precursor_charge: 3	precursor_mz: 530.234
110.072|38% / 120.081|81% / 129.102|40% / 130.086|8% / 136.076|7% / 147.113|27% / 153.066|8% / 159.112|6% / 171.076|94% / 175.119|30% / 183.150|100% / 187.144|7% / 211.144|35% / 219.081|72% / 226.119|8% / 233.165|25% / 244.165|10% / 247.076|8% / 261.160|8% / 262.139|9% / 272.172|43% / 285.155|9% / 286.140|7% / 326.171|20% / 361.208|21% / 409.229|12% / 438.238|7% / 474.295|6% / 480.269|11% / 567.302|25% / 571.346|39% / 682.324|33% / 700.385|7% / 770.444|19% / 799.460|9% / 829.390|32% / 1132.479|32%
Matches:
1. DMPLDGMFDSAHPR (0.99)
PTMs: none
Theoretical neutral mass: 1587.6810 Da
Explained intensity: 61%
Bond coverage: 9 of 13
Measured neutral mass: 1587.680 Da
Stretches of unproven order: D1-M2, P3-L4, D5-M7
Annotation: 110.07 is Imm-H, 120.08 is Imm-F, 175.12 is y(1), 183.15 is int PL-CO, 211.14 is int PL, 219.08 is a(2), 247.08 is b(2), 272.17 is y(2), 286.14 is int LDG, 326.17 is int PLD, 409.23 is y(3), 480.27 is y(4), 567.30 is y(5), 682.32 is y(6), 829.39 is y(7), 1132.48 is y(10)

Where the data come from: Organism(s): Microbacterium sp. Experimental condition: strain: HG3. Digestion protease: trypsin. Recorded on Q Exactive HF.